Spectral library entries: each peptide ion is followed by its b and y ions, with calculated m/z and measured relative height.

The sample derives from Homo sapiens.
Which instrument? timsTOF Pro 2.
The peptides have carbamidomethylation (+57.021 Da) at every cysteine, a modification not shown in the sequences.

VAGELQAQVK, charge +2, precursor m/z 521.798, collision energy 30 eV
357.177	73	b4
374.240	59	y3
445.277	100	y4
470.261	42	b5
573.336	61	y5
598.320	68	b6
669.357	59	b7
686.420	97	y6
797.415	28	b8
815.462	87	y7
872.484	75	y8
896.484	8	b9
943.521	92	y9

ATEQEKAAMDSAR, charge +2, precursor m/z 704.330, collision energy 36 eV
559.236	52	b5
579.255	100	y5
650.293	64	y6
687.331	67	b6
721.330	65	y7
758.368	89	b7
849.425	84	y8
960.445	49	b9
978.467	58	y9
1235.568	70	y11

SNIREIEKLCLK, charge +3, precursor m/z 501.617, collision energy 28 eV
420.228	59	y3
471.267	33	b4
533.312	58	y4
542.311	58	b9 2+
594.842	37	y9 2+
600.310	34	b5
622.327	29	b10 2+
661.407	17	y5
708.406	100	y11 2+
713.394	37	b6
790.449	37	y6
842.437	32	b7
970.532	21	b8
1083.616	6	b9

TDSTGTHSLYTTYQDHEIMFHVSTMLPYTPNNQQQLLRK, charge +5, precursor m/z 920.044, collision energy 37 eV
303.214	32	y2
405.162	24	b4
457.283	69	y7 2+
462.183	43	b5
563.231	60	b6
619.852	100	y10 2+
657.441	6	y5
700.290	55	b7
785.499	21	y6
800.434	71	y13 2+
856.976	61	y14 2+
922.496	13	y15 2+
973.020	50	y16 2+
1016.536	15	y17 2+
1025.953	45	b18 2+
1066.070	51	y18 2+
1134.599	20	y19 2+
1165.008	8	b20 2+
1233.537	19	b21 2+
1238.696	43	y10
1265.564	31	b12
1499.173	45	b26 2+

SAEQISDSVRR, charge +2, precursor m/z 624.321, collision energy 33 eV
288.119	80	b3
416.178	40	b4
430.288	42	y3
517.320	100	y4
529.262	8	b5
616.294	33	b6
632.347	64	y5
719.379	19	y6
731.321	60	b7
832.464	41	y7
960.522	48	y8
1073.522	7	b10
1089.565	38	y9